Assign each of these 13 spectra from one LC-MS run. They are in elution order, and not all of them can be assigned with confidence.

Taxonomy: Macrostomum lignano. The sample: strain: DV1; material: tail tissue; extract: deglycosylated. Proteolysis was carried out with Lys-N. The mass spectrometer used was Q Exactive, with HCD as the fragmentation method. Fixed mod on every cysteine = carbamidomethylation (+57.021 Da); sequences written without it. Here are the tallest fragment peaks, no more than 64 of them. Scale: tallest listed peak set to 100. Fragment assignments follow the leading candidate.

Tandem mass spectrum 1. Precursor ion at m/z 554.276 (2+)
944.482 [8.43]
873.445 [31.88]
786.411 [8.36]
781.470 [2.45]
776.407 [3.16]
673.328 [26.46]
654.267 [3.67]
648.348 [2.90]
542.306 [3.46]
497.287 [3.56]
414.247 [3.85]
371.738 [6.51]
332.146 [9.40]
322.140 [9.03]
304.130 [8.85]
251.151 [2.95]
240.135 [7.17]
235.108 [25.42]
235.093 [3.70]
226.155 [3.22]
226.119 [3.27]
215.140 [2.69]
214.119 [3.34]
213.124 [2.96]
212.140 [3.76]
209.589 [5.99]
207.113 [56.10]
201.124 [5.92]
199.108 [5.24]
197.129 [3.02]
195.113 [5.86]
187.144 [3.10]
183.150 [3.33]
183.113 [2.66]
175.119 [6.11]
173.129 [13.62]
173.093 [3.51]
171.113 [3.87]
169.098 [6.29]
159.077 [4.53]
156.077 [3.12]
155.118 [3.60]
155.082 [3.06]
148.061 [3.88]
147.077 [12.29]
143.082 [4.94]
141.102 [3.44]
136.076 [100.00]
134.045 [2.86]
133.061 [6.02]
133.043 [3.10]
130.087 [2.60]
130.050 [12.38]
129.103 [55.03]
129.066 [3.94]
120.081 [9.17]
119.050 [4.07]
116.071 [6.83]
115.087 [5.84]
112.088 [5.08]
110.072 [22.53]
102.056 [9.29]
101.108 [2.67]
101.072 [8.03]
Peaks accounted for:
134.05 y_1+ +D
235.09 y_2+ +T
332.15 y_3+ +P
673.33 y_6+ +GRQ
786.41 y_7+ +L
944.48 y_9+ +AS
235.11 b_2+ +YA
322.14 b_3+ +S
648.35 b_6+ +LGR
776.41 b_7+ +Q
304.13 b_3-H2O+
207.11 a_2+
159.08 int AS
171.11 int LG
173.13 int SL-CO
183.11 int SL-H2O
199.11 int PT
201.12 int SL
226.12 int QP
414.25 int SLGR
101.07 imm. Q
112.09 imm. R-NH3
136.08 imm. Y
Top candidate: YASLGRQPTD (99%)
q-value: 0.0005
Precursor neutral mass: 1106.537 Da
Order not fixed by the main ion series: G5-R6

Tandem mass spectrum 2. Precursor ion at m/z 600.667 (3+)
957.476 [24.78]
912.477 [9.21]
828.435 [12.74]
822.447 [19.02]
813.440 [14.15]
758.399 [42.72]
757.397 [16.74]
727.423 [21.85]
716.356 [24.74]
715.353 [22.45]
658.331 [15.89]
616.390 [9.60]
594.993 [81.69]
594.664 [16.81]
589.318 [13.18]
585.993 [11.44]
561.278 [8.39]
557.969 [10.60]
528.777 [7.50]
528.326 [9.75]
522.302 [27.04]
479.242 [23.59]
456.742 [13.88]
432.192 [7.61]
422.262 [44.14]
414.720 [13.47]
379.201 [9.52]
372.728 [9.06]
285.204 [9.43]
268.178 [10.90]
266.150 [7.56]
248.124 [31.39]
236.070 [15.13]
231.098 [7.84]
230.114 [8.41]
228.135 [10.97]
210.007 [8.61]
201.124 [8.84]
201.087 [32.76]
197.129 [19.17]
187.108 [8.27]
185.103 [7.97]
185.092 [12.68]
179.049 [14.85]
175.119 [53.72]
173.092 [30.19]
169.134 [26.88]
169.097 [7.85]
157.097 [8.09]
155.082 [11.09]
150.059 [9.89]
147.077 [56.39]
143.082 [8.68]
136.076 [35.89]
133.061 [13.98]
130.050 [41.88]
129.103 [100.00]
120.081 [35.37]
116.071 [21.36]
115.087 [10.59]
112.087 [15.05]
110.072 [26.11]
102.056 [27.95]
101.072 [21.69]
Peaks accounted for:
175.12 y_1+ +R
616.39 y_5+
372.73 y_6++ +Q
422.26 y_7++ +V
522.30 y_9++ +AE
758.40 y_14++
557.97 y_15+++ +R
285.20 b_2+ +KR
757.40 b_7+
379.20 b_7++
828.44 b_8+ +A
414.72 b_8++
957.48 b_9+ +E
479.24 b_9++
528.78 b_10++ +V
813.44 b_15++
528.33 y_4-NH3+
727.42 y_6-NH3+
268.18 b_2-NH3+
594.66 prec-H2O+++
594.99 prec-NH3+++
101.07 imm. Q
102.06 imm. E
112.09 imm. R-NH3
Top candidate: KRASNAEAEVQALTRR (90%)
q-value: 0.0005
Precursor neutral mass: 1798.979 Da
Order not fixed by the main ion series: A3-E7, A12-R15

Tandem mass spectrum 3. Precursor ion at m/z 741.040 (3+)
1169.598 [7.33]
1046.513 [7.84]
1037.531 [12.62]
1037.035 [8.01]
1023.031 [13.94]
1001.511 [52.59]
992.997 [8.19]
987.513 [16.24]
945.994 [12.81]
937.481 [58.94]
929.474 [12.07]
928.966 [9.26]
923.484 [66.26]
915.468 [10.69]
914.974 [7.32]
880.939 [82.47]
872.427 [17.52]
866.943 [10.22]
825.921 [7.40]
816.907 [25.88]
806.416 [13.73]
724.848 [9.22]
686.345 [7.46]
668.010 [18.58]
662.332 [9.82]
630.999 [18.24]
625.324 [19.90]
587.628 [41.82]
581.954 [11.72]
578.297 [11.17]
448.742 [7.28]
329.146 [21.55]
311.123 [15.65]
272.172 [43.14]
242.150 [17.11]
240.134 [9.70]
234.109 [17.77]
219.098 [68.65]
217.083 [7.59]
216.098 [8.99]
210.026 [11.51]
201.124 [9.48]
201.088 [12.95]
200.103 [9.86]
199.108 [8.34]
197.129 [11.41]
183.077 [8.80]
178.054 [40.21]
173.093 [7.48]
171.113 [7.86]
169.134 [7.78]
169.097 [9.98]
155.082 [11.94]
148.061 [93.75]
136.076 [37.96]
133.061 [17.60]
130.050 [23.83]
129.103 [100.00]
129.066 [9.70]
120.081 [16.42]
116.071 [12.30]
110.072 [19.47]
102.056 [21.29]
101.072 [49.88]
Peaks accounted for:
148.06 y_1+ +E
219.10 y_2+ +A
915.47 y_16++
1046.51 y_18++ +FD
724.85 b_12++
816.91 b_14++ +LA
880.94 b_15++ +Q
937.48 b_16++ +L
1001.51 b_17++ +Q
1037.04 b_18++ +A
130.05 y_1-H2O+
201.09 y_2-H2O+
329.15 y_3-H2O+
872.43 b_15-NH3++
928.97 b_16-NH3++
993.00 b_17-NH3++
101.07 imm. Q
102.06 imm. E
120.08 imm. F
929.47 b_16-NH3++ isotope
1037.53 b_18++ isotope
Top candidate: KFDERASESQNRLAQLQAE isolated at M+1 (90%)
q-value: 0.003
Precursor neutral mass: 2220.098 Da (M+1 peak)
Order not fixed by the main ion series: F2-D3, E4-R12, L13-A14

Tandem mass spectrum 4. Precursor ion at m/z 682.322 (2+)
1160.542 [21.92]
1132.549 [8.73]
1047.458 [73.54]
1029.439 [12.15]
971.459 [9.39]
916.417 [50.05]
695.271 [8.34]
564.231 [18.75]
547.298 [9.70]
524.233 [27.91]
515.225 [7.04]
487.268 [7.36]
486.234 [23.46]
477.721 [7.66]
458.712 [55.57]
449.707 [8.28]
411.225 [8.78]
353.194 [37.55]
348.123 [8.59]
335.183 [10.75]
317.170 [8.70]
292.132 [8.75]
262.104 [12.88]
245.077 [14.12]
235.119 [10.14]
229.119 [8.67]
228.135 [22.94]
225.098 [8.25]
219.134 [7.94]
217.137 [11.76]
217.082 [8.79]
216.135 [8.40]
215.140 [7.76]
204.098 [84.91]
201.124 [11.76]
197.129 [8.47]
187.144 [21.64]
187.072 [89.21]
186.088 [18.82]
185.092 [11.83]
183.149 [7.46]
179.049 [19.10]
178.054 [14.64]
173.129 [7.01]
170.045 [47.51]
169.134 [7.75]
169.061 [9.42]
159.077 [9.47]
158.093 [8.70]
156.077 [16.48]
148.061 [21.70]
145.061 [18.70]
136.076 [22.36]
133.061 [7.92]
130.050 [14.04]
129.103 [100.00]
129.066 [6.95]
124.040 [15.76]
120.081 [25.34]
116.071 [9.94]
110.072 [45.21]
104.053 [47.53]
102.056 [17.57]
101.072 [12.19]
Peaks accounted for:
204.10 y_2+ +NA
216.14 b_2+ +KS
353.19 b_3+ +H
916.42 b_8+
458.71 b_8++
1047.46 b_9+ +M
524.23 b_9++
1160.54 b_10+ +I
186.09 y_2-H2O+
187.07 y_2-NH3+
335.18 b_3-H2O+
449.71 b_8-H2O++
1029.44 b_9-H2O+
515.23 b_9-H2O++
1132.55 a_10+
185.09 int PS
217.08 int TD
225.10 int SH
228.14 int IN
235.12 int HP
348.12 int TDM
564.23 int PSYTD
695.27 int PSYTDM
104.05 imm. M
110.07 imm. H
136.08 imm. Y
Top candidate: KSHPSYTDMINA (90%)
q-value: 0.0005
Precursor neutral mass: 1362.629 Da
Order not fixed by the main ion series: K1-S2, P4-D8, N11-A12

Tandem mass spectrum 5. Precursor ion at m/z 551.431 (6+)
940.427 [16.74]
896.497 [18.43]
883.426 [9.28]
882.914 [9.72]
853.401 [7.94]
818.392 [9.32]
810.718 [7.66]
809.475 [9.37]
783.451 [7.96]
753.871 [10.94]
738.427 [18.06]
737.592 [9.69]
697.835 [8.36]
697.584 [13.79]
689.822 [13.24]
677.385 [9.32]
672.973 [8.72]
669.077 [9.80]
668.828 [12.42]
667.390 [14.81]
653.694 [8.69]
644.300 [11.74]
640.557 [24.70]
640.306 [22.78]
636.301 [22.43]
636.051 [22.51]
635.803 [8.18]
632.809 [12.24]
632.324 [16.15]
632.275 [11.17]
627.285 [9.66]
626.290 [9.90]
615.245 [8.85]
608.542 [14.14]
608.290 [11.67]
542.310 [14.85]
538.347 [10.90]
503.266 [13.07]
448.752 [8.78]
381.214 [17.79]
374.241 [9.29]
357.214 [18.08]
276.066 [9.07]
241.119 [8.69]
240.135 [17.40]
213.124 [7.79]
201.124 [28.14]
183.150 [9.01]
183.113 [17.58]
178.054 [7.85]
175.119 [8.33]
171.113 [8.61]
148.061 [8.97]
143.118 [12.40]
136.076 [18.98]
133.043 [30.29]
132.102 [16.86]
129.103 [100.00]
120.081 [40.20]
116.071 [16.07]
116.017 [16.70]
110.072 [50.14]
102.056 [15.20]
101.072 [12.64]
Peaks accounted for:
132.10 y_1+ +L
503.27 y_8++
689.82 y_11++ +DEE
753.87 y_12++ +K
818.39 y_13++ +E
882.91 y_14++ +E
940.43 y_15++ +D
627.29 y_15+++
672.97 y_16+++ +H
810.72 y_20+++
853.40 y_21+++ +Q
357.21 b_3+ +KEV
632.28 b_5+ +CD
171.11 y_2-H2O+
240.14 b_2-H2O+
241.12 b_2-NH3+
615.25 b_5-NH3+
101.07 imm. Q
102.06 imm. E
110.07 imm. H
120.08 imm. F
133.04 imm. C(cam)
Top candidate: KEVCDLQSRVAHDEEKDEENRRENFGL isolated at M+1 (80%) or KEVCDLQ(deam)SRVAHDEEKDEENRRENFGL (10%)
The extra dalton could be deamidation or an isotope peak.
Precursor neutral mass: 3302.542 Da (M+1 peak)

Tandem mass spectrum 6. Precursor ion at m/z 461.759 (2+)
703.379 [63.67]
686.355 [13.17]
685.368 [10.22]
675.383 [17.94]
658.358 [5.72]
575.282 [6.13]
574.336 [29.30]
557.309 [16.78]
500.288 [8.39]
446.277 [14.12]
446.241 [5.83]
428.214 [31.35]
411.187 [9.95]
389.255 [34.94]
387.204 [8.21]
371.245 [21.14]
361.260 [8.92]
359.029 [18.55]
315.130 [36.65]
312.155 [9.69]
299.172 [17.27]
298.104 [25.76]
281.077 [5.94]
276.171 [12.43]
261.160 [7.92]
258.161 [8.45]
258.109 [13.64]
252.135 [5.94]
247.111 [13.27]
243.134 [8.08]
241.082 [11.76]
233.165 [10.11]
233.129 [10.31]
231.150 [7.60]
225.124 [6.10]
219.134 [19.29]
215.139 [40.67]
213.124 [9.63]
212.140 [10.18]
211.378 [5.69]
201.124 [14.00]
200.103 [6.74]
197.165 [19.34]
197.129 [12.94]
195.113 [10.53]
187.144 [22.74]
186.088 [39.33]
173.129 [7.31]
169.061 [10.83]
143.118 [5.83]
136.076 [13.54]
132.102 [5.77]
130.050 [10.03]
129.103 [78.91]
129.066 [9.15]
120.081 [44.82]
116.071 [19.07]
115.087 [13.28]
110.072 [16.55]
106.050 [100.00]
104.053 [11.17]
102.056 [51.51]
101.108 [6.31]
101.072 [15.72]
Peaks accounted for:
106.05 y_1+ +S
219.13 y_2+ +L
276.17 b_2+ +KF
389.26 b_3+ +I
446.28 b_4+ +G
574.34 b_5+ +Q
703.38 b_6+ +E
201.12 y_2-H2O+
258.16 b_2-H2O+
371.25 b_3-H2O+
557.31 b_5-NH3+
685.37 b_6-H2O+
686.36 b_6-NH3+
101.11 a_1+
361.26 a_3+
675.38 a_6+
299.17 int IGQ
315.13 int GQE
428.21 int IGQE
446.24 int FIGQ
101.07 imm. Q
102.06 imm. E
120.08 imm. F
Top candidate: KFIGQELS isolated at M+1 (99%)
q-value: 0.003
Precursor neutral mass: 921.503 Da (M+1 peak)
Order not fixed by the main ion series: K1-F2

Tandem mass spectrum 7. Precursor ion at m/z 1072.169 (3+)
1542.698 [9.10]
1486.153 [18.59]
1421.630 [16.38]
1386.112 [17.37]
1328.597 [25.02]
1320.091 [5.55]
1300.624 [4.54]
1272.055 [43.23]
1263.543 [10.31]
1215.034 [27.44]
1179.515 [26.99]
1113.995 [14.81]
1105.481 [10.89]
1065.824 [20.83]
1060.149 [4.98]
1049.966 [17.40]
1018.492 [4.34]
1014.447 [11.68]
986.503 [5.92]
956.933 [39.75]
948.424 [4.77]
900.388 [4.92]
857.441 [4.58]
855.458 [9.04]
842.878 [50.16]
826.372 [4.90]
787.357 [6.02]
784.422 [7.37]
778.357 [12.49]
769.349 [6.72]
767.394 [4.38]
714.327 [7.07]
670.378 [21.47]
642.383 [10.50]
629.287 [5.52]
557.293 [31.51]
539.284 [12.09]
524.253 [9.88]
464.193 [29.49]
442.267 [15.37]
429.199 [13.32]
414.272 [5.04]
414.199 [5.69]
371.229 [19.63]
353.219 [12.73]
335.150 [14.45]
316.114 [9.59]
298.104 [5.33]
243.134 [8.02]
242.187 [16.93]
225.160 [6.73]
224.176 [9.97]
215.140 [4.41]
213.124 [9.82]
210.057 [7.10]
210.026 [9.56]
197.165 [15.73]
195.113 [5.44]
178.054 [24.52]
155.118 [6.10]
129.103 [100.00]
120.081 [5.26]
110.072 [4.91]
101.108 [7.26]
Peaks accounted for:
335.15 y_2+ +RC
464.19 y_3+ +E
524.25 y_8++
714.33 y_11++ +HNE
778.36 y_12++ +Q
842.88 y_13++ +E
900.39 y_14++ +D
956.93 y_15++ +L
1014.45 y_16++ +D
1049.97 y_17++ +A
1114.00 y_18++ +Q
1179.52 y_19++ +M
1215.03 y_20++ +A
1272.06 y_21++ +N
1328.60 y_22++ +I
1386.11 y_23++ +D
1421.63 y_24++ +A
1486.15 y_25++ +E
1542.70 y_26++ +L
242.19 b_2+ +KL
371.23 b_3+ +E
442.27 b_4+ +A
557.29 b_5+ +D
670.38 b_6+ +I
784.42 b_7+ +N
855.46 b_8+ +A
986.50 b_9+ +M
1300.62 b_12+ +QAD
769.35 y_12-H2O++
1105.48 y_18-NH3++
1263.54 y_21-NH3++
1320.09 y_22-NH3++
224.18 b_2-H2O+
225.16 b_2-NH3+
353.22 b_3-H2O+
213.12 b_4-NH3++
539.28 b_5-H2O+
767.39 b_7-NH3+
101.11 a_1+
414.27 a_4+
642.38 a_6+
1065.82 prec-NH3+++
215.14 int LE-CO
243.13 int LE
298.10 int EAD-H2O
316.11 int EAD
414.20 int ADIN
429.20 int LEAD
110.07 imm. H
Top candidate: KLEADINAMQADLDEQHNEVRQAEERC isolated at M+2 (99%)
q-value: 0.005
Precursor neutral mass: 3213.485 Da (M+2 peak)
Order not fixed by the main ion series: H17-E19, V20-E24, R26-C27

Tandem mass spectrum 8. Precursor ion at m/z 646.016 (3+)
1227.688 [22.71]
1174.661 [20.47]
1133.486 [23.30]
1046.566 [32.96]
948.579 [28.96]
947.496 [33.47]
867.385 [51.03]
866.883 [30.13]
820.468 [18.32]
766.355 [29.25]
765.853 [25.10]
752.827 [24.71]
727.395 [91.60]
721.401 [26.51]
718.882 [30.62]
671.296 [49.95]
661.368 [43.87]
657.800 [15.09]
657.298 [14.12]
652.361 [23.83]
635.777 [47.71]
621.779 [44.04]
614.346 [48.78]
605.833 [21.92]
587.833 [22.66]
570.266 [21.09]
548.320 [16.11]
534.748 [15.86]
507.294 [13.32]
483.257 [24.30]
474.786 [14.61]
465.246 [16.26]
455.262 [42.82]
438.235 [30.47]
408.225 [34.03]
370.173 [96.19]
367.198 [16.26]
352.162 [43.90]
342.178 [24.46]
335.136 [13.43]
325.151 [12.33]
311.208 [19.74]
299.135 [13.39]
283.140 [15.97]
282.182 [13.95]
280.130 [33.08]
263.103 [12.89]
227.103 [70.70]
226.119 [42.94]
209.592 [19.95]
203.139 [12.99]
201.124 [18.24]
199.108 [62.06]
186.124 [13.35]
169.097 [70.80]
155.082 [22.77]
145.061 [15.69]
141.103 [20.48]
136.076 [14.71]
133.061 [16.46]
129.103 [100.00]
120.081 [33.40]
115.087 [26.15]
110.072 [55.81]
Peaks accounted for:
133.06 y_1+ +N
280.13 y_2+ +F
408.23 y_3+ +K
507.29 y_4+ +V
367.20 y_6++ +PE
1227.69 y_10+
614.35 y_10++
727.40 y_12++ +PE
145.06 b_2+ +SG
299.14 b_4+ +GP
370.17 b_5+ +A
483.26 b_6+ +I
263.10 y_2-NH3+
605.83 y_10-NH3++
718.88 y_12-NH3++
352.16 b_5-H2O+
465.25 b_6-H2O+
342.18 a_5+
455.26 a_6+
226.12 int GPA
282.18 int PAI
283.14 int GGPA
721.40 int PEPIRQ
120.08 imm. F
Top candidate: SGGPAIPEPIRQPEVKFN (99%)
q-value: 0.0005
Precursor neutral mass: 1935.026 Da
Order not fixed by the main ion series: S1-G2, G3-P4, P7-E8, P9-Q12, P13-E14

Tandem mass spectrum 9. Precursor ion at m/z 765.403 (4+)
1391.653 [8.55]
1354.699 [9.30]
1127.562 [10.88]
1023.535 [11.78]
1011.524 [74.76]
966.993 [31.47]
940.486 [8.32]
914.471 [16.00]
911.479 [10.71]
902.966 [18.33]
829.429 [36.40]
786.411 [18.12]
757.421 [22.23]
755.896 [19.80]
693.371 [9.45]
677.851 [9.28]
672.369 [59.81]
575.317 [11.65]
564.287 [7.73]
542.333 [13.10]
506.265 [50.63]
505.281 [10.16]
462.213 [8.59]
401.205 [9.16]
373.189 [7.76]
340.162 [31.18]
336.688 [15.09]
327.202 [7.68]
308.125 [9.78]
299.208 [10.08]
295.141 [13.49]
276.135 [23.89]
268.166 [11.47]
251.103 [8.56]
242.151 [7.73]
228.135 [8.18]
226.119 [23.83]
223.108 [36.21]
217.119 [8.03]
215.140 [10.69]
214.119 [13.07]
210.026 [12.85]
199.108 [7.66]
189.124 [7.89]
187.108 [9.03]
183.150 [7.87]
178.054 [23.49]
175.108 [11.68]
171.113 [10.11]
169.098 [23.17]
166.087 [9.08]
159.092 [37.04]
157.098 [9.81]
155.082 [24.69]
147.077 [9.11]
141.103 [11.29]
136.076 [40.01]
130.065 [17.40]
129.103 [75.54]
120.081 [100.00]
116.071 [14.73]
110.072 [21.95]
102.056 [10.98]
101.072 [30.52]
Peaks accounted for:
575.32 y_5+
672.37 y_6+ +P
336.69 y_6++
786.41 y_7+ +N
914.47 y_9+ +GA
1011.52 y_10+ +P
506.27 y_10++
542.33 b_5+
755.90 b_14++
829.43 b_15++ +F
902.97 b_16++ +F
966.99 b_17++ +Q
1023.54 b_18++ +L
226.12 int PGA
268.17 int LPG
340.16 int PGAN
101.07 imm. Q
102.06 imm. E
120.08 imm. F
Top candidate: KATLQPGAGQCRLEFFQLPGANPTVERA isolated at M+2 (90%)
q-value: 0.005
Precursor neutral mass: 3057.583 Da (M+2 peak)
Order not fixed by the main ion series: K1-Q5, P6-E14, G20-A21, T24-A28

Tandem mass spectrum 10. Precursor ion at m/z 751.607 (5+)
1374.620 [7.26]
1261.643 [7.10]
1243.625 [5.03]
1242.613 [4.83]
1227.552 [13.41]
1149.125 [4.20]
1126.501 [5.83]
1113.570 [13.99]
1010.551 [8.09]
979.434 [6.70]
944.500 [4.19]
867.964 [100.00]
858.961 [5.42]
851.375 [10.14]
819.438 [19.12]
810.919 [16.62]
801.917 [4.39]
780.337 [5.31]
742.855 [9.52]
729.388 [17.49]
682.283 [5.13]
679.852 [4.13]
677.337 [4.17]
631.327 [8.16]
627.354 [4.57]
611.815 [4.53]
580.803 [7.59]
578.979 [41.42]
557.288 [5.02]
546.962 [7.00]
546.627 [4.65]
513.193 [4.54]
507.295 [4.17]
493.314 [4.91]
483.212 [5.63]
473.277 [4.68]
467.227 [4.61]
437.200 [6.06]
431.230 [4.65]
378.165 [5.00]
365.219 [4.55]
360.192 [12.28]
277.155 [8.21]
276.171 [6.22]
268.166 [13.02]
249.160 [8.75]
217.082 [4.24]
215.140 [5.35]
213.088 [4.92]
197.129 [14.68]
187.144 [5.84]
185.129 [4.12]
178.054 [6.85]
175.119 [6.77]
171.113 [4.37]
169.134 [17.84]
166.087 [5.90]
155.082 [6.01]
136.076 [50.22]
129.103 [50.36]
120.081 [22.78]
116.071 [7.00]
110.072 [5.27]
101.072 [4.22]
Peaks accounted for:
175.12 y_1+ +R
467.23 y_3+ +YE
1113.57 y_9+
557.29 y_9++
1242.61 y_10+ +E
819.44 y_14++
546.63 y_14+++
867.96 y_15++ +P
578.98 y_15+++
1010.55 y_18++ +ATL
580.80 b_11++
1261.64 b_12+ +T
631.33 b_12++
679.85 b_13++ +P
729.39 b_14++ +V
810.92 b_15++ +Y
1243.63 b_12-H2O+
801.92 b_15-H2O++
944.50 b_18-H2O++
155.08 int GP
169.13 int PV-CO
171.11 int GI
185.13 int LA
187.14 int TI-CO
197.13 int PV
215.14 int TI
217.08 int DT
249.16 int IY-CO
268.17 int PGI
277.16 int IY
360.19 int PVY
365.22 int LPPG
473.28 int PVYL
493.31 int PPGIK
110.07 imm. H
136.08 imm. Y
546.96 y_14+++ isotope
Top candidate: KGPKTIYEGADTPVYLATLPPGIKEPIGEHLYER isolated at M+1 (90%)
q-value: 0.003
Precursor neutral mass: 3752.999 Da (M+1 peak)
Order not fixed by the main ion series: K1-D11, A17-L19, P21-K24, P26-L31, Y32-E33

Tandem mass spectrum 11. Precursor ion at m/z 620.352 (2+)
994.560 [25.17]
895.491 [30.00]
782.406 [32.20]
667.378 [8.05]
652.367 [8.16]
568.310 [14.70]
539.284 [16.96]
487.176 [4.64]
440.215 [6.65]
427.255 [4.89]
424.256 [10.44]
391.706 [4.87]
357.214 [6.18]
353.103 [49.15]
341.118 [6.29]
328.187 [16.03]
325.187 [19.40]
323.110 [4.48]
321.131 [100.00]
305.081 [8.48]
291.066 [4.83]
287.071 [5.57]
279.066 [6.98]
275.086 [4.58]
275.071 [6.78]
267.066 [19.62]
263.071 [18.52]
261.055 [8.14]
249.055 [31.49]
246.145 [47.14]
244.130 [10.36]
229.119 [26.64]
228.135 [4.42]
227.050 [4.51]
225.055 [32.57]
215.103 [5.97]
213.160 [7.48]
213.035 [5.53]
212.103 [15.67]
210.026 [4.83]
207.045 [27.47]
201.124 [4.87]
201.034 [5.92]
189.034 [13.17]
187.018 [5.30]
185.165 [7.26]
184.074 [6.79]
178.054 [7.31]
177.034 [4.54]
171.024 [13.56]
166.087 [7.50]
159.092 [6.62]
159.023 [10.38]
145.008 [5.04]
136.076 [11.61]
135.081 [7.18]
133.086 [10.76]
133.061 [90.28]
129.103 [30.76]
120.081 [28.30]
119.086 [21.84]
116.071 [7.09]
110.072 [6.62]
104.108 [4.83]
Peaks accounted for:
133.06 y_1+ +N
246.15 y_2+ +L
244.13 b_2+ +KD
568.31 b_5+ +PNI
667.38 b_6+ +V
782.41 b_7+ +D
391.71 b_7++
895.49 b_8+ +L
994.56 b_9+ +V
228.14 y_2-H2O+
229.12 y_2-NH3+
328.19 y_3-NH3+
325.19 b_6-H2O++
424.26 int PNIV
427.26 int VDLV
440.22 int DPNI
539.28 int PNIVD
652.37 int PNIVDL
Top candidate: KDPNIVDLVLN (99%)
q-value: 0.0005
Precursor neutral mass: 1238.689 Da
Order not fixed by the main ion series: K1-D2, P3-I5

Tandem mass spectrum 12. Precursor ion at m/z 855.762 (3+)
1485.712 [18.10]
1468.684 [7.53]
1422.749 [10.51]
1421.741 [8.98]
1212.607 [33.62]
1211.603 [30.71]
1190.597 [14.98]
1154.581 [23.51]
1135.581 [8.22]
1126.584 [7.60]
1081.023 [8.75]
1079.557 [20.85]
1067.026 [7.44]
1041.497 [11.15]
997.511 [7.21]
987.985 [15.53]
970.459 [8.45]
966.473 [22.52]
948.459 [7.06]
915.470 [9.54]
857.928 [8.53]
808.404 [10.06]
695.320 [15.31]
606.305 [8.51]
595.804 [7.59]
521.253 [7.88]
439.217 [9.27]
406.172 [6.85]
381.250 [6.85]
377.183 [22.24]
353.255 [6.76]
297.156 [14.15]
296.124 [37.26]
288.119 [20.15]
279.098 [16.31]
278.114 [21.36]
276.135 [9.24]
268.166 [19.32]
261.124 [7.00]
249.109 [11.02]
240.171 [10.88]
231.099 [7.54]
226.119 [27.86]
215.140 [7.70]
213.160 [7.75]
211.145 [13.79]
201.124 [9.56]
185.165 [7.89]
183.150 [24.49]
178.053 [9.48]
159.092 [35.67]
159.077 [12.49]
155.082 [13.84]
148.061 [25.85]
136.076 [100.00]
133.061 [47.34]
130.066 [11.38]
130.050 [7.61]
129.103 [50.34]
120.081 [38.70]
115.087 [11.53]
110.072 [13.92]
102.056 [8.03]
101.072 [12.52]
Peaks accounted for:
133.06 y_1+ +N
296.12 y_2+ +Y
1485.71 y_12+
695.32 b_6+
808.40 b_7+ +I
966.47 b_9+ +SA
1079.56 b_10+ +L
997.51 b_18++
278.11 y_2-H2O+
279.10 y_2-NH3+
406.17 y_3-H2O+
1468.68 y_12-NH3+
439.22 b_8-H2O++
948.46 b_9-H2O+
297.16 int PQA
101.07 imm. Q
120.08 imm. F
136.08 imm. Y
Top candidate: KCYGSVISALPQALSRFDFQYN isolated at M+1 (90%)
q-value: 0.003
Precursor neutral mass: 2564.264 Da (M+1 peak)
Order not fixed by the main ion series: K1-V6, S8-A9, P11-D18, F19-Q20

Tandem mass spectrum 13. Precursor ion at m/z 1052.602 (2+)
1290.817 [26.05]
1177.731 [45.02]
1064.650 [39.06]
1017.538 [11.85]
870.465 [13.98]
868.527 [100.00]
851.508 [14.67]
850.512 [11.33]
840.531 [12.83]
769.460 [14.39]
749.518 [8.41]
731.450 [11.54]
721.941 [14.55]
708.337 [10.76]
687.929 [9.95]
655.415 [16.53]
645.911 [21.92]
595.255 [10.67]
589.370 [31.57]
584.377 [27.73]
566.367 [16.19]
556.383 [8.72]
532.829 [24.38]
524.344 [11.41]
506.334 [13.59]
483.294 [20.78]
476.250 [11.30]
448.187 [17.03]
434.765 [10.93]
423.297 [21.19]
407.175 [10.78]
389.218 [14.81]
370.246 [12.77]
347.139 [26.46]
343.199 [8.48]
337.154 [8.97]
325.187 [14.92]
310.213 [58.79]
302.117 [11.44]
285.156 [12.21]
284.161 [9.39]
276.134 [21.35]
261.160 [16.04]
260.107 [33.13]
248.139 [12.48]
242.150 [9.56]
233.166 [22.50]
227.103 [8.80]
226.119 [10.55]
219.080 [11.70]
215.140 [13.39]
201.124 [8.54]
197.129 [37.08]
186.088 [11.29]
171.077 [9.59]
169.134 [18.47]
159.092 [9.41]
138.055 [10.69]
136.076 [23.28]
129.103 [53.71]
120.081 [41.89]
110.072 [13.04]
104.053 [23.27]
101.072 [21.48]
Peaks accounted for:
370.25 b_3+ +KLQ
584.38 b_5+ +TI
655.42 b_6+ +A
769.46 b_7+ +N
868.53 b_8+ +V
483.29 b_9++ +P
1064.65 b_10+ +V
532.83 b_10++
1177.73 b_11+ +L
589.37 b_11++
1290.82 b_12+ +I
645.91 b_12++
201.12 y_2-H2O+
476.25 y_4-H2O+
566.37 b_5-H2O+
850.51 b_8-H2O+
851.51 b_8-NH3+
687.93 b_13-NH3++
556.38 a_5+
840.53 a_8+
169.13 int VP-CO
186.09 int AN
197.13 int VP
215.14 int TI
219.08 int SM
233.17 int FL-CO
242.15 int LQ
248.14 int QF-CO
260.11 int MQ
261.16 int FL
276.13 int QF
285.16 int ANV
310.21 int PVL
325.19 int LQT-H2O
343.20 int LQT
347.14 int SMQ
389.22 int QFL
407.18 int MQF
423.30 int PVLI
448.19 int TSMQ
524.34 int PVLIT
101.07 imm. Q
104.05 imm. M
120.08 imm. F
Top candidate: KLQTIANVPVLITSMQFLS isolated at M+1 (99%)
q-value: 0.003
Precursor neutral mass: 2103.189 Da (M+1 peak)
Order not fixed by the main ion series: K1-Q3, T4-I5, T13-S19